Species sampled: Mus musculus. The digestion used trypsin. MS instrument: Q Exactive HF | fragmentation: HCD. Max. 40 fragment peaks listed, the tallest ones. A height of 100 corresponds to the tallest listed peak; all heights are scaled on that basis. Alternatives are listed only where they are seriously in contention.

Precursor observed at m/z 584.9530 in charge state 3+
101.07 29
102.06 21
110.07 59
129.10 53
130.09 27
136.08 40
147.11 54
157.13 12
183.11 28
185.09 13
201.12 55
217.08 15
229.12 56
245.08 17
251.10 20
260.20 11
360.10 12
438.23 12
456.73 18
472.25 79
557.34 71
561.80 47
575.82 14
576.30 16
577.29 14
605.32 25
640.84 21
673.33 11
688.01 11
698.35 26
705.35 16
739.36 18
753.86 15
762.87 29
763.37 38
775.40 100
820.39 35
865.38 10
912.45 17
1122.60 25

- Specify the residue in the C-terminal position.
  It is lysine (K).

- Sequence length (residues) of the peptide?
  Peptide length = 16 residues.

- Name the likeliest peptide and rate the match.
  1) LDEDASPLHPTSSQQK (99%)

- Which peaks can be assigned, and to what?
  147.11 is y(1); 577.29 is y(5); 775.40 is y(7); 912.45 is y(8); 456.73 is y(8) 2+; 1122.60 is y(10); 561.80 is y(10) 2+; 605.32 is y(11) 2+; 640.84 is y(12) 2+; 698.35 is y(13) 2+; 762.87 is y(14) 2+; 820.39 is y(15) 2+; 229.12 is b(2); 129.10 is y(1)-H2O; 130.09 is y(1)-NH3; 472.25 is y(4)-H2O; 753.86 is y(14)-H2O 2+; 201.12 is a(2); 185.09 is internal SP; 217.08 is internal DE-CO; 245.08 is internal DE; 360.10 is internal DED; 101.07 is Q immonium; 102.06 is E immonium; 110.07 is H immonium; 763.37 is y(14) 2+ M+1